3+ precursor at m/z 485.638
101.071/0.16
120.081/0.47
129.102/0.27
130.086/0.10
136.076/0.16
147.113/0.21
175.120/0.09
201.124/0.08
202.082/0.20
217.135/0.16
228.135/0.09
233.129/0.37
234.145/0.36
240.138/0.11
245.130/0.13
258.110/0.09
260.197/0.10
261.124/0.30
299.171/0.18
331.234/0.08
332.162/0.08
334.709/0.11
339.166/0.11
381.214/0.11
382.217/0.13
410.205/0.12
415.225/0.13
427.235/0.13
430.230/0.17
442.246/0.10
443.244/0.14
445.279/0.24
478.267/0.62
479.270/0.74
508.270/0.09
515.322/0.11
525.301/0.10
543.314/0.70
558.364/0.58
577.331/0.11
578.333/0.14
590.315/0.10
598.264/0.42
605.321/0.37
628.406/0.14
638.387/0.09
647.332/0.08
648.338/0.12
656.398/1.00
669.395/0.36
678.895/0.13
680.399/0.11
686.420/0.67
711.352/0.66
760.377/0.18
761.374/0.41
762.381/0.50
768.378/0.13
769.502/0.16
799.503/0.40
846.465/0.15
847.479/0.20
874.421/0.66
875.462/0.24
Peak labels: y1 +K (147.113), y2 +I (260.197), y3 +A (331.234), y4 +N (445.279), y5 +I (558.364), y6 +Q (686.420), y7 +L (799.503), b4 (430.230), b5 +L (543.314), b6 +L (656.398), y1-H2O (129.102), y1-NH3 (130.086), y6-NH3 (669.395), b5-H2O (525.301), b6-H2O (638.387), a5 (515.322), a6 (628.406), internal INA (299.171), imm. Q (101.071)
Assignment: KTAELLLQINAIK
Confidence in the match: 0.99
Competing matches: none in contention
Calculated monoisotopic mass: 1453.8868 Da | Intensity explained: 36% | Backbone bonds with an ion: 9 of 12 | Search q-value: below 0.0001 | Protein: Orotate phosphoribosyltransferase (pyrE, F0RAL1) | Residues: 10-22 | Stretches of unproven order: K1-E4

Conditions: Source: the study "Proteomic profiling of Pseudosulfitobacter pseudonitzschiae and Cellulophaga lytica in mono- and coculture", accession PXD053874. Species listed for the study: Cellulophaga lytica and Pseudosulfitobacter pseudonitzschiae. Sample details: material: cells from agar colonies; medium: RMAR agar (1.2% agar). Protease: trypsin. Acquired on Orbitrap Exploris 480 with HCD.